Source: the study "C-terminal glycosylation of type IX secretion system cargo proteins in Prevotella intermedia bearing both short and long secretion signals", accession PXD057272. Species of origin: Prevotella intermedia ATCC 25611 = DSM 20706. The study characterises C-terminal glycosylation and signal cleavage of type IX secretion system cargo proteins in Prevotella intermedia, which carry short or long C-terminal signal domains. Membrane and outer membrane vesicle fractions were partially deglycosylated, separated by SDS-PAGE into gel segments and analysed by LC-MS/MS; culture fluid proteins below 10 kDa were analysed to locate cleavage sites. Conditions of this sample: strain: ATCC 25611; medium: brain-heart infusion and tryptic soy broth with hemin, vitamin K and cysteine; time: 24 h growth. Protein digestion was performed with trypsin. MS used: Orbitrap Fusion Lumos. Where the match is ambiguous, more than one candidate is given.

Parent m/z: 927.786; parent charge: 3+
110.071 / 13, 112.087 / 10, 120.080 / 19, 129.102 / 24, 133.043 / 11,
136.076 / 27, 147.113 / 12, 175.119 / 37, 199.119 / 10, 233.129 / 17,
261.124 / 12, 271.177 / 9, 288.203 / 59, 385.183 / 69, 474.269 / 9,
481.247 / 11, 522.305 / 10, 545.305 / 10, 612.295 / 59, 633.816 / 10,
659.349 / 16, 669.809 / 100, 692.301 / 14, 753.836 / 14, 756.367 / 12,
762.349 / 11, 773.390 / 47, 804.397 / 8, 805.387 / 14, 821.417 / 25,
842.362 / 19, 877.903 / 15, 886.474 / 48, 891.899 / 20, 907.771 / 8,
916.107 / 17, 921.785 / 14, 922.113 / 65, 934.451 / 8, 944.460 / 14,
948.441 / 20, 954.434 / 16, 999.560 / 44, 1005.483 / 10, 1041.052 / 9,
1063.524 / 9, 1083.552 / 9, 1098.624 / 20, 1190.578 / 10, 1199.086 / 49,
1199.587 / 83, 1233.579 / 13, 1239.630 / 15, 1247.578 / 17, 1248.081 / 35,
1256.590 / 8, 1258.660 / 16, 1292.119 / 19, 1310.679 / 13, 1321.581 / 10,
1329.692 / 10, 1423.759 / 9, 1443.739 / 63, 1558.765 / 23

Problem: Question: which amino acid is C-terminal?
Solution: R, that is, arginine.

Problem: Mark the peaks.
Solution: y(1) +R (175.119), y(2) +L (288.203), y(4) +GE (474.269), y(5) +A (545.305), y(6) +N (659.349), y(7) +N (773.390), y(8) +L (886.474), y(9) +L (999.560), y(10) +V (1098.624), y(11) +C(+57.02) (1258.660), y(12) +A (1329.692), y(13) +N (1443.739), y(14) +D (1558.765), y(21)^2+ (1199.086), y(22)^2+ +D (1256.590), y(23)^2+ +A (1292.119), b(1) +(+42.01)-R (199.119), b(3) +AD (385.183), b(6) +GSY (692.301), b(7) +I (805.387), b(8)^2+ +R (481.247), b(10)^2+ +FD (612.295), b(11)^2+ +D (669.809), b(13)^2+ +NA (762.349), b(14)^2+ +C(+57.02) (842.362), b(15)^2+ +V (891.899), b(16)^2+ +L (948.441), b(22)^2+ (1247.578), y(2)-NH3 (271.177), y(7)-NH3 (756.367), y(21)-NH3^2+ (1190.578), y(22)-NH3^2+ (1248.081), b(8)-NH3 (944.460), b(11)-NH3 (1321.581), b(13)-NH3^2+ (753.836), precursor-H2O^3+ (921.785), precursor-NH3^3+ (922.113), imm R-NH3 (112.087), imm F (120.080), imm C(cam) (133.043), imm Y (136.076), y(21)^2+ 13C (1199.587)

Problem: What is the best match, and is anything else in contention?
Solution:
1. (+42.01)-RADGSYIRFDDNAC(+57.02)VLLNNAGELR: high, 90%

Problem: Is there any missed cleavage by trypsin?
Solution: 2 left uncut: after R1 and R8.